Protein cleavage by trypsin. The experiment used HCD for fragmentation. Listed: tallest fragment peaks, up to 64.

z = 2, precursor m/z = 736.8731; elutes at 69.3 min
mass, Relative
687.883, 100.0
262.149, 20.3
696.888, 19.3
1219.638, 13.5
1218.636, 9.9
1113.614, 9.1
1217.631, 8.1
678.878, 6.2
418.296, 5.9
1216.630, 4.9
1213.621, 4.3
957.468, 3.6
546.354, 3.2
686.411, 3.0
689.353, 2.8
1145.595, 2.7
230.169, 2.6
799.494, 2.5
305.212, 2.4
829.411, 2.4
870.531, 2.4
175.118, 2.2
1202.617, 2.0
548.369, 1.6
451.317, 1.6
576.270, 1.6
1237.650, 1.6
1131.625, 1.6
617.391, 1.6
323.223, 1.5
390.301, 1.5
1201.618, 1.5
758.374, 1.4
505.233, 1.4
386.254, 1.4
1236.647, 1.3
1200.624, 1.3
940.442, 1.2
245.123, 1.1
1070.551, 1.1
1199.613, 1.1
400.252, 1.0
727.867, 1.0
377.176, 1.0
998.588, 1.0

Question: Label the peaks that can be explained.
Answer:
y1 +R: 175.118
y2 +S: 262.149
y3 +D: 377.176
y4 +Q: 505.233
y5 +A: 576.270
y6 +L: 689.353
b1 +[+304.2071]-L: 418.296
b2 +Q: 546.354
b3 +A: 617.391
y2-17: 245.123
y7-98: 758.374
y8-98: 829.411
y9-98: 957.468
b4-98: 686.411
b5-98: 799.494
b6-98: 870.531
b7-98: 998.588
b8-98: 1113.614
a1: 390.301
parent-98^2: 687.883
parent-18^2: 727.867
intact tag: 305.212

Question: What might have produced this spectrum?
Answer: [+304.2071]-LQAS[+79.9663]LAQDSR - secure, 99%

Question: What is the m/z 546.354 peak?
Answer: What appears at m/z 546.354 is b2, namely the first 2 residues (LQ), charge 1+.

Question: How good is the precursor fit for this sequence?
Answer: m/z calculated: 736.8751. Resulting error: -2.7 ppm.